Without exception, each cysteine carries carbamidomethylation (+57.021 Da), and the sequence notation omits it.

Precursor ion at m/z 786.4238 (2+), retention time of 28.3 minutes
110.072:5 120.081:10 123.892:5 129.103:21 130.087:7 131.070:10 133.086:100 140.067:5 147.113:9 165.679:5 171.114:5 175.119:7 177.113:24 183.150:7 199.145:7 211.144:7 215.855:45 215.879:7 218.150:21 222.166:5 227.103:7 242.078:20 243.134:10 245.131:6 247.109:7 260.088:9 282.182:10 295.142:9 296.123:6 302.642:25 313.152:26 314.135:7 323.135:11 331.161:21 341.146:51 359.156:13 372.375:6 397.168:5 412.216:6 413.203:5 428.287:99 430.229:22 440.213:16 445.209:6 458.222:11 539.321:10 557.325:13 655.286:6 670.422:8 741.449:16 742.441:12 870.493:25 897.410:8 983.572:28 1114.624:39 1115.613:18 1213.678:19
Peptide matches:
- GN[Deamidated]SVVMIEALEPIAK	0.98
Elemental formula: C69H118N16O23S | Calculated monoisotopic mass: 1570.8276 Da | Error: +3.4 ppm | Explained intensity: 58% | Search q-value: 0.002 | Observed mass: 1570.833 Da | Stretches of unproven order: G1-S3, P12-I13
Peak assignments:
110.072 5 n/a
120.081 10 n/a
123.892 5 n/a
129.103 21 y1-H2O
130.087 7 y1-NH3
131.070 10 n/a
133.086 100 n/a
140.067 5 n/a
147.113 9 y1
165.679 5 n/a
171.114 5 n/a
175.119 7 n/a
177.113 24 n/a
183.150 7 internal-PI-CO
199.145 7 internal-VV
211.144 7 internal-PI
215.855 45 n/a
215.879 7 n/a
218.150 21 y2
222.166 5 n/a
227.103 7 internal-EP
242.078 20 b3-H2O
243.134 10 internal-IE
245.131 6 internal-MI
247.109 7 n/a
260.088 9 b3
282.182 10 internal-PIA
295.142 9 n/a
296.123 6 n/a
302.642 25 n/a
313.152 26 n/a
314.135 7 n/a
323.135 11 n/a
331.161 21 a4
341.146 51 b4-H2O
359.156 13 b4
372.375 6 n/a
397.168 5 n/a
412.216 6 n/a
413.203 5 n/a
428.287 99 y4
430.229 22 a5
440.213 16 b5-H2O
445.209 6 internal-MIEA
458.222 11 b5
539.321 10 y5-H2O
557.325 13 y5
655.286 6 n/a
670.422 8 y6
741.449 16 y7
742.441 12 n/a
870.493 25 y8
897.410 8 n/a
983.572 28 y9
1114.624 39 y10
1115.613 18 n/a
1213.678 19 y11

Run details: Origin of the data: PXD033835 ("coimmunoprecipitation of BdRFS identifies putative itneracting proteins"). The material is from Brachypodium distachyon. The protease here was trypsin. Spectra were acquired by HCD fragmentation; the instrument was Q Exactive HF.